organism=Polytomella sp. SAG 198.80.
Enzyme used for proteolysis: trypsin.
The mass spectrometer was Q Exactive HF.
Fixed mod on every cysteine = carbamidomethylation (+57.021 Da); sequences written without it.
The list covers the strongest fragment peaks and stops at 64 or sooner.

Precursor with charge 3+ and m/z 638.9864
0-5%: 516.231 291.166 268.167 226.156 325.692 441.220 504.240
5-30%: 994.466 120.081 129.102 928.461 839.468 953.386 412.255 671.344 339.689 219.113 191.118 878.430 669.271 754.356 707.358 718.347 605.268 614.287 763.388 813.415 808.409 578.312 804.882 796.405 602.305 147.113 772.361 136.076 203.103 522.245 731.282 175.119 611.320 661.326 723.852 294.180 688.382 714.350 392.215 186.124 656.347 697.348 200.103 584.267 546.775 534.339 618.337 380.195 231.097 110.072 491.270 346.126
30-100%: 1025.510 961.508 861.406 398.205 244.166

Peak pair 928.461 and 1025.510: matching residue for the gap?
A residue mass of 97.053, that of proline (P), matches the observed gap of 97.049.

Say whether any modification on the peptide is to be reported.
Yes: oxidation on M14.

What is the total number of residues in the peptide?
Residue count: 17.

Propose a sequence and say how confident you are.
FAAQADTGKPYFNM(ox)IPK
Confidence: 0.99

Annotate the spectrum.
120.08 (F immonium); 129.10 (y1-18); 136.08 (Y immonium); 147.11 (y1); 191.12 (a2); 219.11 (b2); 226.16 (y2-18); 244.17 (y2); 618.34 (y5); 656.35 (y11^2); 669.27 (internal-PYFNM(ox)); 804.88 (y14-17^2); 813.42 (y14^2); 928.46 (y7); 961.51 (y8-64); 1025.51 (y8)

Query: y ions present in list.
y1, y2, y5, y7, y8, y11 and y14.